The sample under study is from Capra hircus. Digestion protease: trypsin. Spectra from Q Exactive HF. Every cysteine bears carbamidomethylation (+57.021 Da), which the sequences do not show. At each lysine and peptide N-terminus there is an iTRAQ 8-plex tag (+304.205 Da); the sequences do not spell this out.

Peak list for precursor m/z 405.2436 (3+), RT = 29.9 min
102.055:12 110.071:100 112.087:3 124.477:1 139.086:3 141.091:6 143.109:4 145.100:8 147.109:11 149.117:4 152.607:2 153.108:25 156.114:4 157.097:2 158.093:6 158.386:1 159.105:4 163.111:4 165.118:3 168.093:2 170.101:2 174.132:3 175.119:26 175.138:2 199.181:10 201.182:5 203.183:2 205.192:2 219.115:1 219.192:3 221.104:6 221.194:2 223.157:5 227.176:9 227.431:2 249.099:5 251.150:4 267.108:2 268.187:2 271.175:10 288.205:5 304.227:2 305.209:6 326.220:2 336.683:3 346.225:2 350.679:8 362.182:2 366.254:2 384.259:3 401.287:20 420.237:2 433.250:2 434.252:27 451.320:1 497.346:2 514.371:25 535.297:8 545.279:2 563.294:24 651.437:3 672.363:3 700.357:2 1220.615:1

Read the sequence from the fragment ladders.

The precursor at m/z 405.2436, charge 3+, has a neutral mass of 1212.709 Da.

y ions read from the C-terminal end; the starting point is water plus a proton (19.018):
y1 175.119: +156.101 = R
y2 288.205: +113.086 = L/I
y3 401.287: +113.082 = L/I
y4 514.371: +113.084 = L/I
y5 651.437: +137.066 = H
Last y ion to whole peptide (MH+): 562.28 = maybe E + E, after taking off the terminal +304.21

b ladder from the N-terminus, baseline proton = 1.007:
b1 434.252: +433.245 = E with the terminal +304.21
b2 563.294: +129.042 = E
b3 700.357: +137.063 = H

Assigned peptide EEHILLR, theoretical mass 1212.713 Da. The mass differences alone cannot distinguish L from I.

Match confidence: firm, 99%
Ions assigned: 110.07 [H immonium] | 434.25 [b1] | 175.12 [y1] | 514.37 [y4] | 563.29 [b2] | 401.29 [y3] | 102.06 [E immonium] | 199.18 [int IL-28] | 271.18 [y2-17] | 227.18 [int IL] | 535.30 [a2] | 350.68 [b3^2] | 158.09 [y1-17] | 249.10 [int EH-18] | 223.16 [int HI-28] | 288.21 [y2] | 251.15 [int HI] | 651.44 [y5] | 112.09 [R-17 immonium] | 672.36 [a3] | 384.26 [y3-17] | 267.11 [int EH] | 700.36 [b3] | 326.22 [y5^2] | 545.28 [b2-18] | 497.35 [y4-17]